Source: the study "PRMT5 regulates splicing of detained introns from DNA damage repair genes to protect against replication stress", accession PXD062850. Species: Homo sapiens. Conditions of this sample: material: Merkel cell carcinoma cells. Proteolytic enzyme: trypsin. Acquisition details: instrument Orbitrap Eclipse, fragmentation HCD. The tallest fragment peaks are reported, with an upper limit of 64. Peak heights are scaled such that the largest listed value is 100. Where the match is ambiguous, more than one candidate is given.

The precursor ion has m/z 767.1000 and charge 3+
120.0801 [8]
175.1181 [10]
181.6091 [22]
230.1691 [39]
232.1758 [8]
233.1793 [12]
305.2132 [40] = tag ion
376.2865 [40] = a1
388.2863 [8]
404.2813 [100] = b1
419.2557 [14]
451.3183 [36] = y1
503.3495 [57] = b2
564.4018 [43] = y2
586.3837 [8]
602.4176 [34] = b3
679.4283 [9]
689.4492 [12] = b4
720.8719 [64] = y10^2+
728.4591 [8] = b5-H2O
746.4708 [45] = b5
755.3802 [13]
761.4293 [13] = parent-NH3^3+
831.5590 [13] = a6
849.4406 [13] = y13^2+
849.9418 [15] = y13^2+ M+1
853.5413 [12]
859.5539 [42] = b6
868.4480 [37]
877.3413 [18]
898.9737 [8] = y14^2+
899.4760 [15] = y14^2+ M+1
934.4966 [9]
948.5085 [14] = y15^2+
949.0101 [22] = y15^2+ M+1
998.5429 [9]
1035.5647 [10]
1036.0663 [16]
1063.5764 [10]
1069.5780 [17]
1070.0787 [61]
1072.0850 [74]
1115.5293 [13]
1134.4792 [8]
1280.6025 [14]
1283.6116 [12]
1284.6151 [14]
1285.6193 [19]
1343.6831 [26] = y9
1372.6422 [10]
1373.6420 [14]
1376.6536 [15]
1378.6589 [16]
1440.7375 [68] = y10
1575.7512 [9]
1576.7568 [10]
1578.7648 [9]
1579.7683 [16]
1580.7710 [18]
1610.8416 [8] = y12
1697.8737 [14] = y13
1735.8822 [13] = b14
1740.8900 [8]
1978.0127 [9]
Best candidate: (+304.21)-VVVSGLPPSGSWQDLK(+304.21) and a sodium ion in place of a proton (+21.982 Da), position not fixed by the fragments, 90%
Protein match: Serine/arginine-rich splicing factor 1 (SRSF1, Q07955); Residues: 123-138; Species: Homo sapiens